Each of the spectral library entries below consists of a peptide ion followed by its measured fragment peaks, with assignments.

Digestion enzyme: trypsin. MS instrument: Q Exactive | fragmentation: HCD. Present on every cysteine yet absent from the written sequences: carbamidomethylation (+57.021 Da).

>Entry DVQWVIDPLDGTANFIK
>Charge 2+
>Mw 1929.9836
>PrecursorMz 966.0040
120.0809 : 4 "imm. F"
129.1022 : 4 "y1-H2O"
147.1131 : 5 "y1"
159.0921 : 6 "imm. W"
186.0878 : 4 "internal AN"
187.1074 : 36 "a2"
215.1023 : 37 "b2"
227.1016 : 10
228.1344 : 6 "internal VQ"
232.1293 : 5
251.1063 : 8
258.1598 : 10 "internal WV-CO"
260.1977 : 5 "y2"
281.1244 : 9
286.1546 : 11 "internal WV"
287.1511 : 7
298.1180 : 5
299.1350 : 15
315.1403 : 12
325.1503 : 4 "b3-H2O"
326.1709 : 5 "internal IDP"
333.1594 : 3
343.1605 : 100 "b3"
374.1701 : 10
384.2236 : 6
397.1906 : 7
407.2679 : 5 "y3"
412.2213 : 13
414.2111 : 10 "internal VQW"
484.2242 : 6
487.2569 : 6
491.2271 : 4
495.2583 : 5
501.2469 : 10 "a4"
511.2318 : 4 "b4-H2O"
512.2151 : 5 "b4-NH3"
513.2729 : 5
514.2684 : 5 "internal WVID"
521.3038 : 11 "y4"
529.2390 : 51 "b4"
592.3434 : 8 "y5"
600.3164 : 5 "a5"
624.3080 : 5
628.3059 : 15 "b5"
644.3018 : 5
662.3179 : 13
670.3126 : 4
733.3663 : 5
750.4117 : 26 "y7"
798.3805 : 4
816.3825 : 5
865.4364 : 8 "y8"
874.3914 : 5
929.4667 : 4
931.4078 : 4
987.4843 : 4
1044.4940 : 4
1057.5614 : 4 "y10-H2O"
1058.5427 : 11 "y10-NH3"
1075.5758 : 66 "y10"
1190.6038 : 24 "y11"
1219.6174 : 4
1303.6813 : 22 "y12"
1402.7566 : 12 "y13"
END
ID confidence: very strong, 99%

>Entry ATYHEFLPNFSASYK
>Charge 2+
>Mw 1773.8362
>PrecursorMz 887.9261
110.0714 : 69 "imm. H"
120.0808 : 13 "imm. F"
129.1022 : 15 "y1-H2O"
130.0862 : 12 "y1-NH3"
136.0757 : 49 "imm. Y"
136.0868 : 5
147.1127 : 24 "y1"
164.0812 : 6
212.1029 : 13 "internal PN"
223.1076 : 5
239.1133 : 7 "internal HE-CO"
249.0979 : 7 "internal HE-H2O"
267.1082 : 24 "internal HE"
273.1348 : 12 "internal YH-CO"
292.1654 : 5 "y2-H2O"
301.1295 : 19 "internal YH"
310.1758 : 19 "y2"
318.1433 : 5 "b3-H2O"
359.1687 : 9 "internal PNF"
389.1819 : 5
396.1667 : 8 "internal HEF-H2O"
397.2076 : 26 "y3"
411.1679 : 4
414.1769 : 9 "internal HEF"
427.2095 : 8
428.1914 : 8
430.1715 : 17 "internal YHE"
445.2186 : 26 "a4"
446.2091 : 9
455.2024 : 5 "b4-H2O"
468.2449 : 16 "y4"
473.2139 : 30 "b4"
499.2204 : 5
517.2411 : 6 "internal PNFSA"
527.2607 : 10 "internal HEFL"
537.2601 : 5 "b9²⁺"
555.2772 : 19 "y5"
556.2691 : 5
574.2600 : 11 "a5"
584.2406 : 7 "b5-H2O"
586.2667 : 5
602.2556 : 47 "b5"
604.2722 : 5 "internal PNFSAS"
610.7856 : 5 "b10²⁺"
690.3254 : 5
702.3448 : 14 "y6"
720.3503 : 23 "y12²⁺"
721.3356 : 13
731.3133 : 10 "b6-H2O"
749.3231 : 43 "b6"
801.8784 : 4 "y13²⁺"
816.3854 : 8 "y7"
834.4165 : 10 "a7"
844.3937 : 10 "b7-H2O"
862.4086 : 41 "b7"
895.4301 : 8 "y8-H2O"
896.4167 : 5 "y8-NH3"
913.4399 : 100 "y8"
1026.5236 : 24 "y9"
1073.5043 : 7 "b9"
1173.5930 : 38 "y10"
1284.6268 : 7 "y11-H2O"
1302.6348 : 30 "y11"
1439.7006 : 7 "y12"
END
ID confidence: very strong, 99%